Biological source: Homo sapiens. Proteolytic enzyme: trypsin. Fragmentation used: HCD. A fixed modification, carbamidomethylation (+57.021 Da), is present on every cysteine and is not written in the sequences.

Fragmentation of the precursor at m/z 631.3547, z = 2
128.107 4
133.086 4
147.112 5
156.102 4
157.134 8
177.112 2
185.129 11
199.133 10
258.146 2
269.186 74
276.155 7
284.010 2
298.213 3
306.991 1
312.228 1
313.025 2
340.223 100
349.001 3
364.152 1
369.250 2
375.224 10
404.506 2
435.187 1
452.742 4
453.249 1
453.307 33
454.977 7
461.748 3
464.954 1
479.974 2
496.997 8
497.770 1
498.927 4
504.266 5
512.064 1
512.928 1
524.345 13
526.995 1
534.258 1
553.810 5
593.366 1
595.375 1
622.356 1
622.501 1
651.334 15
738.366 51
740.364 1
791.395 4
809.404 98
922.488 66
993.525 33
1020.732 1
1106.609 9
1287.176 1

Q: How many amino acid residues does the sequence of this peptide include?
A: 11 residues long.

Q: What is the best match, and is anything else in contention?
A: (+42.01)-ILALASFEVEK, probability 99%

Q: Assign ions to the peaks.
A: 340.223 b3 | 809.404 y7 | 269.186 b2 | 922.488 y8 | 738.366 y6 | 993.525 y9 | 453.307 b4 | 651.334 y5 | 524.345 b5 | 185.129 internal LA | 375.224 y3 | 1106.609 y10 | 157.134 internal LA-28 | 276.155 y2 | 553.810 y10^2 | 147.112 y1 | 504.266 y4 | 156.102 b1 | 128.107 a1 | 791.395 y7-18 | 452.742 y8-18^2 | 461.748 y8^2 | 298.213 internal LAL | 258.146 y2-18 | 369.250 internal LALA | 593.366 b6-18 | 622.356 p-18^2 | 364.152 internal SFE | 435.187 internal ASFE | 312.228 a3

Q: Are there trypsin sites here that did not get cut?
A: None present.

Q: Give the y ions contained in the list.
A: y1, y2, y3, y4, y5, y6, y7, y8, y9 and y10.

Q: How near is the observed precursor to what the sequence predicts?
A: That is an error of -1.4 ppm, since the calculated m/z is 631.3556.